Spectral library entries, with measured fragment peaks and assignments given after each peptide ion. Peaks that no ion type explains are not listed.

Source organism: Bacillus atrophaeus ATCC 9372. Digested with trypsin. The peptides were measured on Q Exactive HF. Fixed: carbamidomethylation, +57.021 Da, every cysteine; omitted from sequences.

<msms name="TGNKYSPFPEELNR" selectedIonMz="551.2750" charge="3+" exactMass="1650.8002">
<x>120.081 136.076 175.119 199.108 227.101 374.685 379.198 402.245 531.290 546.269 633.299 651.307 660.336 740.353 757.383 895.422</x>
<intensity>160 259 236 93 102 78 373 123 255 126 134 297 247 81 999 106</intensity>
<ion>"F immonium" "Y immonium" "y1" "internal PE-CO" "internal PE" "b7^2" "y6^2" "y3" "y4" "b5-H2O" "b6-H2O" "b6" "y5" "y6-NH3" "y6" "b8"</ion>
</msms>
Est. probability: 0.99

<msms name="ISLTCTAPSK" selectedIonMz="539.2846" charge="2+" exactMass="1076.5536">
<x>84.081 86.097 129.102 130.086 147.112 173.128 183.113 187.144 201.123 215.138 234.144 262.083 284.159 296.196 302.169 313.187 331.196 332.159 402.235 415.257 439.224 473.736 503.283 663.311 764.360 859.427 877.443 946.467 964.473</x>
<intensity>34 999 42 34 47 194 32 52 177 43 24 17 16 56 13 29 289 13 74 17 15 30 65 134 252 25 135 36 192</intensity>
<ion>"K-NH3 immonium" "L/I immonium" "y1-H2O" "y1-NH3" "y1" "a2" "b2-H2O" "internal LT-CO" "b2" "internal LT" "y2" "internal TC" "internal SLT-H2O" "b3-H2O" "internal SLT" "y3-H2O" "y3" "y6^2" "y4" "b4" "y8^2" "y9-H2O^2" "y5" "y6" "y7" "y8-H2O" "y8" "y9-H2O" "y9"</ion>
</msms>
Est. probability: 0.99